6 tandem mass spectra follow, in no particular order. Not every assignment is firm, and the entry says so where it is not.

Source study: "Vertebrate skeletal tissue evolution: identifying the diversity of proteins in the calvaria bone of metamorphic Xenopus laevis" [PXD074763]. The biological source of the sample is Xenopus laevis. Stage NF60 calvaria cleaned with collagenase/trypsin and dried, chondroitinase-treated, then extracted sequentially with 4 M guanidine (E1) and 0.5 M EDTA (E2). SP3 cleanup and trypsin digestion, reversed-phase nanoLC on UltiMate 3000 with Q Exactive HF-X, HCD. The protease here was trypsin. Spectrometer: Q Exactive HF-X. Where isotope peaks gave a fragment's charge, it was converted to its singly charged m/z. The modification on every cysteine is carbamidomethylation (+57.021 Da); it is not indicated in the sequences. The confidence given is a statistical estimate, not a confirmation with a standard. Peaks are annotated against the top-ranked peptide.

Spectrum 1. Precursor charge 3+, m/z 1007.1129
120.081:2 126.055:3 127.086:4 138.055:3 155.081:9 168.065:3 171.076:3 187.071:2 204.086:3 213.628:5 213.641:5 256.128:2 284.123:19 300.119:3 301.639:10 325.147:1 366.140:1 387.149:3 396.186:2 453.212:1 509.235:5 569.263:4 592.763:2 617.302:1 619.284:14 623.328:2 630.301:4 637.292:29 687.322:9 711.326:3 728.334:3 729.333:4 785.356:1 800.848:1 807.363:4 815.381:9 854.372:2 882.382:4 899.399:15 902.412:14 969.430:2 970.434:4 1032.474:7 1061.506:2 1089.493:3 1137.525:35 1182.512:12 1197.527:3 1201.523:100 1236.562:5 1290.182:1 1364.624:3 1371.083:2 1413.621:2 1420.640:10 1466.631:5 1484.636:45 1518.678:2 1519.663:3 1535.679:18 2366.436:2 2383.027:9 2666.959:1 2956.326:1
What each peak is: y6+ 630.301; y7+ 687.322; y9+ 815.381; y10+ 902.412; y13+ 1201.523; y16+ 1484.636; y25+ 2383.027; b2+ 155.081; b4+ 325.147; b6+ 509.235; b8+ 637.292; b10+ 807.363; b12+ 1032.474; b13+ 1089.493; b14+ 1236.562; b15+ 1364.624; b17+ 1535.679; y7-CH4SO+ 623.328; y13-CH4SO+ 1137.525; y16-CH4SO+ 1420.640; y16-H2O+ 1466.631; b8-H2O+ 619.284; a2+ 127.086; P[+15.9949]G internal 171.076; GE internal 187.071; PGE internal 284.123; GEP[+15.9949] internal 300.119; P[+15.9949]GES internal 387.149; P[+15.9949]GPQ internal 396.186; immonium F 120.081
What it could be:
1) GPP[+15.9949]GPSGAP[+15.9949]GPQGFQGNPGEP[+15.9949]GESGAGGPM[+15.9949]GPR (about even)
Neutral mass: 3018.317 Da

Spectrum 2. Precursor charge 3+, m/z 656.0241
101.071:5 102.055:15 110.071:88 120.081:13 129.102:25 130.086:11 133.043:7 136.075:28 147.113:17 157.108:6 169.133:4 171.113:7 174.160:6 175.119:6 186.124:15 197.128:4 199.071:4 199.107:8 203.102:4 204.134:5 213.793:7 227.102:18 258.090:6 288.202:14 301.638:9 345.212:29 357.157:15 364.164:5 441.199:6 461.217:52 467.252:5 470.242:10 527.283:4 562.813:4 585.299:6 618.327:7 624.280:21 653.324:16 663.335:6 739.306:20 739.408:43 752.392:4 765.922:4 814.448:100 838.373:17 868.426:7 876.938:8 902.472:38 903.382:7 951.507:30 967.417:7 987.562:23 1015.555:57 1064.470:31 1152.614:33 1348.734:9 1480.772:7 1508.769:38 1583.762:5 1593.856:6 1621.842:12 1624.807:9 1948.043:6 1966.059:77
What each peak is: y1+ 147.113; y3+ 345.212; y5+ 618.327; y7+ 814.448; y8+ 951.507; b7+ 739.408; b8+ 902.472; b9+ 1015.555; b10+ 1152.614; b12+ 1348.734; b13+ 1508.769; b14+ 1621.842; y1-H2O+ 129.102; y1-NH3+ 130.086; y8-H2O++ 467.252; y11-NH3++ 663.335; a9+ 987.562; a13+ 1480.772; a14+ 1593.856; precursor+ 1966.059; PV-CO internal 169.133; VA internal 171.113; PV internal 197.128; PT internal 199.107; PVC internal 357.157; PVCL internal 470.242; immonium H 110.071; immonium C(cam) 133.043; immonium Y 136.075
What it could be:
1) RPVALSN[+0.9840]YIHPVCLPTK (highly likely)
Mods: deamidation on N7; Intensity explained: 67%; Neutral mass: 1965.050 Da; Order taken from the database: R1-N7, P11-V12, P15-T16

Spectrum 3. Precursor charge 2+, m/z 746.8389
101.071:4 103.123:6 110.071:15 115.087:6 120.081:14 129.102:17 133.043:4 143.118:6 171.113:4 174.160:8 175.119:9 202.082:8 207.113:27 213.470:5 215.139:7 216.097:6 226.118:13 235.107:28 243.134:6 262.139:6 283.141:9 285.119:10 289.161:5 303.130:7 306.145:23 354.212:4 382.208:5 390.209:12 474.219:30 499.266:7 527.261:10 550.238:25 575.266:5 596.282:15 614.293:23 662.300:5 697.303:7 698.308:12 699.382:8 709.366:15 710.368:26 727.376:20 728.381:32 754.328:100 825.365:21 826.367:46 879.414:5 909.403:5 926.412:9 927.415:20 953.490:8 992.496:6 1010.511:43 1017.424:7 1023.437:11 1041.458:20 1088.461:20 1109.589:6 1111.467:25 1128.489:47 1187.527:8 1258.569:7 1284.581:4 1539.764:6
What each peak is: y2+ 262.139; y4+ 474.219; y5+ 575.266; y6+ 662.300; y8+ 1017.424; y9+ 1088.461; y10+ 1187.527; y11+ 1258.569; b2+ 235.107; b3+ 306.145; y1-H2O+ 129.102; a2+ 207.113; immonium H 110.071; immonium F 120.081
What it could be:
1) SFAVAHW[+31.9898]STPDDK (highly likely)
Mods: dioxidation on W7; Intensity explained: 23%; Neutral mass: 1491.663 Da; Order taken from the database: S1-F2, H6-W7, P10-D11, D12-K13

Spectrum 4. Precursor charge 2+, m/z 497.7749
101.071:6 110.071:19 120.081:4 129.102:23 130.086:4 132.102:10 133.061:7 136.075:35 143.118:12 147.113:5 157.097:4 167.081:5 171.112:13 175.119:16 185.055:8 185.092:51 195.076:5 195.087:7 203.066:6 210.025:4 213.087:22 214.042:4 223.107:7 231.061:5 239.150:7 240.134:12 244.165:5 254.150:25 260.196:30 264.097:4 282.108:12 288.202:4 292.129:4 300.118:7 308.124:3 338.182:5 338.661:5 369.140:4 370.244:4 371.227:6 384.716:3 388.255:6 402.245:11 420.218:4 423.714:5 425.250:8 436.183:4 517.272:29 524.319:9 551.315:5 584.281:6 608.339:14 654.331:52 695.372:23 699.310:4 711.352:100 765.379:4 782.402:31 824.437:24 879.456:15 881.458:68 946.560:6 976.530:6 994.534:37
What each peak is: y1+ 175.119; y2+ 288.202; y3+ 402.245; y4+ 517.272; y5+ 654.331; y6+ 711.352; y7+ 824.437; y8+ 881.458; b2+ 171.112; a2+ 143.118; precursor+ 994.534; immonium H 110.071
What it could be:
1) LGLGHN[+0.9840]NIR (almost certain)
Mods: deamidation on N6; Intensity explained: 43%; Neutral mass: 993.535 Da; Order taken from the database: none

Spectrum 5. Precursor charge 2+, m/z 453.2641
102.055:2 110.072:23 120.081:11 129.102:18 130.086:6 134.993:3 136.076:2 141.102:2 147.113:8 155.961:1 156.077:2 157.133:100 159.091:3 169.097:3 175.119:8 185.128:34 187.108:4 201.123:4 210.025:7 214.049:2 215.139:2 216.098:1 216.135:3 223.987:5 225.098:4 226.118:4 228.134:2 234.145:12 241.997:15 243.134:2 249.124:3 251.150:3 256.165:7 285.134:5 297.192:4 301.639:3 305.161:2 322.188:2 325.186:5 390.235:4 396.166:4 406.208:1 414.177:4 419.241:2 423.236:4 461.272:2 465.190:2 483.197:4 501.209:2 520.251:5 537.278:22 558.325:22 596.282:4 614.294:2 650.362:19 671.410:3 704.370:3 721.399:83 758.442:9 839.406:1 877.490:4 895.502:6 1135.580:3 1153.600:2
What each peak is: y1+ 175.119; y2+ 322.188; y3+ 423.236; y4+ 537.278; y5+ 650.362; y6+ 721.399; b2+ 185.128; b3+ 256.165; y2-NH3+ 305.161; y3-NH3+ 406.208; y4-NH3+ 520.251; y6-NH3+ 704.370; a2+ 157.133; NT internal 216.098; LN internal 228.134; TF internal 249.124; immonium F 120.081
What it could be:
1) AIALNTFR (almost certain)
Mods: none; Intensity explained: 56%; Neutral mass: 904.514 Da; Order taken from the database: A1-I2

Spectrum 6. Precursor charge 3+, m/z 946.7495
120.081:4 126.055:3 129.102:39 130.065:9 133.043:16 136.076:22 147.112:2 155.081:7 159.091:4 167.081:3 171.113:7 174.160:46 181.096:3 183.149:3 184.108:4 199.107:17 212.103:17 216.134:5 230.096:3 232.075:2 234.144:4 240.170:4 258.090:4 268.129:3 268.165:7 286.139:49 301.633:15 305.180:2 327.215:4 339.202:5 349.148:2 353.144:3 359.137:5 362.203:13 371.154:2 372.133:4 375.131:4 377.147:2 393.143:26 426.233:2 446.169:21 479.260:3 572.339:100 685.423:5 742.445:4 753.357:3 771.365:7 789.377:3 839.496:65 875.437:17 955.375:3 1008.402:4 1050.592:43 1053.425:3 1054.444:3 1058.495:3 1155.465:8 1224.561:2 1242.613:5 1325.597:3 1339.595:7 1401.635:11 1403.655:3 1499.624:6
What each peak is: y1+ 147.112; y2+ 234.144; y3+ 305.180; y4+ 362.203; y6+ 572.339; y7+ 685.423; y8+ 742.445; y9+ 839.496; y11+ 1050.592; b7+ 789.377; y1-H2O+ 129.102; y2-H2O+ 216.134; b7-H2O+ 771.365; PGI internal 268.165; PIGA internal 339.202; CPN internal 372.133; PIGAS internal 426.233; PNPGI internal 479.260; immonium C(cam) 133.043; immonium Y 136.076; immonium W 159.091
What it could be:
1) WTGETTICDDNN[+0.9840]GYCPNPGIPIGASK (more likely than not)
2) WTGETTICDDN[+0.9840]NGYCPNPGIPIGASK (less likely)
Neutral mass: 2837.227 Da